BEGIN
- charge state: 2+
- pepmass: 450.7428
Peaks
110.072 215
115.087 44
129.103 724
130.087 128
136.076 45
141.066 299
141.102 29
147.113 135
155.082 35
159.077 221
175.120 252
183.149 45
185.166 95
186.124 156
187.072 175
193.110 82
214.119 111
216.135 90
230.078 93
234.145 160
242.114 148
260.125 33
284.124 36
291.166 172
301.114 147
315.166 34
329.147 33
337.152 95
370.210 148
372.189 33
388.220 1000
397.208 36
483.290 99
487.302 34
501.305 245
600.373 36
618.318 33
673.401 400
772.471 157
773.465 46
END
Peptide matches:
- ADNVLPGSK (confidence 0.99)
Modified residues: none; Molecular formula: C38H65N11O14; Theoretical neutral mass: 899.4712 Da; Precursor error: -0.2 ppm; Matched intensity: 66%; Bond coverage: 7 of 8; Organism: Neurospora crassa; Residues whose order the peaks leave open: A1-D2
Annotated peaks: 147.11 -> y1, 234.15 -> y2, 291.17 -> y3, 388.22 -> y4, 501.31 -> y5, 600.37 -> y6, 187.07 -> b2, 301.11 -> b3, 129.10 -> y1-H2O, 130.09 -> y1-NH3, 216.14 -> y2-H2O, 370.21 -> y4-H2O, 483.29 -> y5-H2O, 159.08 -> a2, 155.08 -> PG internal, 186.12 -> NV-CO internal, 214.12 -> NV internal, 230.08 -> DN internal, 242.11 -> PGS internal, 329.15 -> DNV internal

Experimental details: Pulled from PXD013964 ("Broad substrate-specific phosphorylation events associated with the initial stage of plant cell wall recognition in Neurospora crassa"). The biological source of the sample is Neurospora crassa. Sample details: strain: FGSC 2489; genotype: wild type; medium: Vogel's salts, pre-grown on 2% sucrose; treatment: cellobiose; dose: 0.5%; time: 2 minute. Protein cleavage by trypsin. MS/MS acquired on Q Exactive.